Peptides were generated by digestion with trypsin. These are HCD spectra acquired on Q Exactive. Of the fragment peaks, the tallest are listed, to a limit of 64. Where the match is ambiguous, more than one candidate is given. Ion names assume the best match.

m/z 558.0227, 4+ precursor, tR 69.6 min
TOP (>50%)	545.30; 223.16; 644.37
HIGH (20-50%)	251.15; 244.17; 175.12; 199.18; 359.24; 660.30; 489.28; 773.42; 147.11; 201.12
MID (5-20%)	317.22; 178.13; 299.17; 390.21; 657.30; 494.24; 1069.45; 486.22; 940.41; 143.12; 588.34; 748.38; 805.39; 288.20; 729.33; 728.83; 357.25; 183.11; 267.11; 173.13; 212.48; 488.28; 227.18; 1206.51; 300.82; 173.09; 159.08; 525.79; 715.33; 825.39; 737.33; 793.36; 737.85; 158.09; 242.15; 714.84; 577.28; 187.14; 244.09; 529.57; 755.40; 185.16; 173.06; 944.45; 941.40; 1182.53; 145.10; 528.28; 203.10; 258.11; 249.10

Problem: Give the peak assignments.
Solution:
m/z 175.12: y1 +R
m/z 288.20: y2 +I
m/z 359.24: y3 +A
m/z 488.28: y4 +E
m/z 545.30: y5 +G
m/z 644.37: y6 +V
m/z 773.42: y7 +E
m/z 251.15: b2 +HI
m/z 494.24: b5 +DGA
m/z 657.30: b6 +Y
m/z 660.30: b11(2+)
m/z 728.83: b12(2+) +H
m/z 486.22: b12(3+)
m/z 793.36: b13(2+) +E
m/z 158.09: y1-NH3
m/z 528.28: y5-NH3
m/z 755.40: y7-H2O
m/z 223.16: a2
m/z 173.06: internal DG
m/z 244.09: internal DGA
m/z 249.10: internal EH-H2O
m/z 258.11: internal GEA
m/z 267.11: internal EH
m/z 729.33: b12(2+) M+1

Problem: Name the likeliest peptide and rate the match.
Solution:
* HIDGAYVYRN[+0.9840]EHEVGEAIR [0.90]

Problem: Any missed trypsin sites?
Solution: The peptide has 1, after R9.

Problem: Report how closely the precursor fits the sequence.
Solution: The error is +0.3 ppm, given a calculated m/z of 558.0225.

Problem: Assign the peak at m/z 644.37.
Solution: For m/z 644.37, the assignment is y6: the last 6 residues (VGEAIR), charge 1+.

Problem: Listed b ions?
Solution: b2, b5, b6, b11, b12 and b13.